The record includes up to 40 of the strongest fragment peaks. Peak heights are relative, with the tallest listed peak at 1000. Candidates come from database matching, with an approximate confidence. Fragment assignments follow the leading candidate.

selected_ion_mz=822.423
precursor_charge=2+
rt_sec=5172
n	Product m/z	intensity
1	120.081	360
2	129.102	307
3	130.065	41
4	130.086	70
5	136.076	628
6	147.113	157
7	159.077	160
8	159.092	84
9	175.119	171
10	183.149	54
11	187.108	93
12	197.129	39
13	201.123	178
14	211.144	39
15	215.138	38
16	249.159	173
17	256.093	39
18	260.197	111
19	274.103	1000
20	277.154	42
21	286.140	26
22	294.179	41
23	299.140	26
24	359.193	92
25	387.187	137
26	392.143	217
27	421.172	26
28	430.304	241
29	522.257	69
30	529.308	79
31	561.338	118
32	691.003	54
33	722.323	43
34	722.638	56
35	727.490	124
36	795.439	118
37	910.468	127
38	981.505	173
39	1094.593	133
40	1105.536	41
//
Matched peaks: 147.113 y1 +K | 260.197 y2 +L | 430.304 y4 +GL | 561.338 y5 +M | 795.439 y7 +AY | 910.468 y8 +D | 981.505 y9 +A | 1094.593 y10 +I | 159.077 b2 +TG | 274.103 b3 +D | 387.187 b4 +L | 129.102 y1-H2O | 130.086 y1-NH3 | 256.093 b3-H2O | 359.193 a4 | 249.159 int. LY-CO | 277.154 int. LY | 286.140 int. GDL | 421.172 int. ADAY | 136.076 immonium Y
Potential peptides: {"TGDLYIADAYMGLLK": "very high"}
PTMs: none; Calculated mass: 1642.8276 Da; Explained intensity: 68%; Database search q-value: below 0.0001; Observed mass: 1642.831 Da; Residues whose order the peaks leave open: T1-G2, A9-Y10, G12-L13

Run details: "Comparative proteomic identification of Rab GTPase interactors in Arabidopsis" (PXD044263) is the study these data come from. The sample comes from Arabidopsis thaliana. The study sought candidate interactors of post-Golgi Rab GTPases in Arabidopsis roots. GFP-tagged RAB-A5c, RAB-A2a and RAB-G3f were pulled down with anti-GFP beads from crosslinked microsomes, with untagged wild-type Col-0 plants as control, about three replicates per line. Interactor lists were ranked by comparing the proteomes. Recorded for this sample: strain: Col-0; material: roots; treatment: naphthyl acetic acid; dose: 5 µM; time: 3 days after treatment (17 days growth); medium: 0.3x Murashige and Skoog, 1% sucrose, liquid; extract: anti-GFP co-immunoprecipitation of crosslinked microsomes. The digest was prepared with trypsin. These spectra were measured on Q Exactive.